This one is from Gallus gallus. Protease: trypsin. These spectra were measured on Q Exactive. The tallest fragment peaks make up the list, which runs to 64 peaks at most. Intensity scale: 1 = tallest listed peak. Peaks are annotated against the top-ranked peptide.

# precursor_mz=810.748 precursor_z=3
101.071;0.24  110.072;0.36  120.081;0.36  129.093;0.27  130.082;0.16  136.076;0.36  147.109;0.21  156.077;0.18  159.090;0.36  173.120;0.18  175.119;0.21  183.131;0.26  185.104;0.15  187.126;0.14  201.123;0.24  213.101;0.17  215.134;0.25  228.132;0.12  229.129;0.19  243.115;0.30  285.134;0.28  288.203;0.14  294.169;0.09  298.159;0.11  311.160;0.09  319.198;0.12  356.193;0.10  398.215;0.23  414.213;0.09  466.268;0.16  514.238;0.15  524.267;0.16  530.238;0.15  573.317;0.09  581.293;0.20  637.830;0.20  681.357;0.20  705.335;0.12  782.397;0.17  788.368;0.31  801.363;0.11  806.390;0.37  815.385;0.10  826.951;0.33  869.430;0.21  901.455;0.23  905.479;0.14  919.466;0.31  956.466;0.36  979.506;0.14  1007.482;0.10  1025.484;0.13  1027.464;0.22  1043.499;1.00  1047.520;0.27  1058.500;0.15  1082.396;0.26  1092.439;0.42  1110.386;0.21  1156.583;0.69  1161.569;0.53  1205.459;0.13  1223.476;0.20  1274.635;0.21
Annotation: immonium Q at 101.071, immonium H at 110.072, immonium F at 120.081, immonium Y at 136.076, internal IS at 201.123, b2 at 285.134, y3 at 319.198, internal IQN at 356.193, b3 at 398.215, y4 at 466.268, b9^2 at 524.267, b10^2 at 581.293, b11^2 at 637.830, y6 at 681.357, b6 at 705.335, y7 at 782.397, b7-H2O at 788.368, b7 at 806.390, y8 at 869.430, b8-H2O at 901.455, b8 at 919.466, y9 at 956.466, y10-H2O at 1025.484, y10 at 1043.499, b9 at 1047.520, y11 at 1156.583, b10 at 1161.569
Assignment: FHLGSYTIQNIISSSTSQFATK
How sure: confident
Formula: C109H168N28O35 | Monoisotopic mass: 2429.2227 Da | Share of listed intensity explained: 54% | Backbone bonds with an ion: 15 of 21 | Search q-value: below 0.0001 | Protein match: Leucyl-cystinyl aminopeptidase (LNPEP, A0A8V0YL83) | Neutral mass: 2429.222 Da | Stretches of unproven order: F1-H2, G4-Y6, S17-Q18, A20-K22